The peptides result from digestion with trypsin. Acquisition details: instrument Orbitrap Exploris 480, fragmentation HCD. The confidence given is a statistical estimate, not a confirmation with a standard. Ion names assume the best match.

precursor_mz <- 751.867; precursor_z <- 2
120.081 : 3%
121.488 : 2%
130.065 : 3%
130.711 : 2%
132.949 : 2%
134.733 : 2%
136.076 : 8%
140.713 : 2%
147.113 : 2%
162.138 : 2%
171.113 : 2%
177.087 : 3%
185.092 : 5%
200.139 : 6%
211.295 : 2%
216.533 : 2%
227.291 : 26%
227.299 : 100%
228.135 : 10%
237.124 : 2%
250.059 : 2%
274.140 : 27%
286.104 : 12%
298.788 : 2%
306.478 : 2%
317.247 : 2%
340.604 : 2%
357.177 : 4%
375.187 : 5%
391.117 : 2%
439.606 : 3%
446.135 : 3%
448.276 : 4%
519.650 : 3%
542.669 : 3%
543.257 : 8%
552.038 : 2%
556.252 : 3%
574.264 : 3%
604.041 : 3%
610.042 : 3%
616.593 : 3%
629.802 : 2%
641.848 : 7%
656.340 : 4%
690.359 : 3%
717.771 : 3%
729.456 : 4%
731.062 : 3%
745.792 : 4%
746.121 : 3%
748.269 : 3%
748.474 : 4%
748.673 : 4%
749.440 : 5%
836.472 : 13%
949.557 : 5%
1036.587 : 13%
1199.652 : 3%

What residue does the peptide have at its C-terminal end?
It is alanine (A).

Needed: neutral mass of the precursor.
Taking the proton mass 1.00728 off the m/z and then multiplying by 2 gives 1501.719 Da.

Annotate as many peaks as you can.
177.087 (y2); 274.140 (y3); 375.187 (y4); 228.135 (b2); 357.177 (b3); 543.257 (b4); 656.340 (b5); 200.139 (a2)

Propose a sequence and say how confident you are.
NLEWIAGGTWTPSA
Probability correct: 0.99

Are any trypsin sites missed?
None.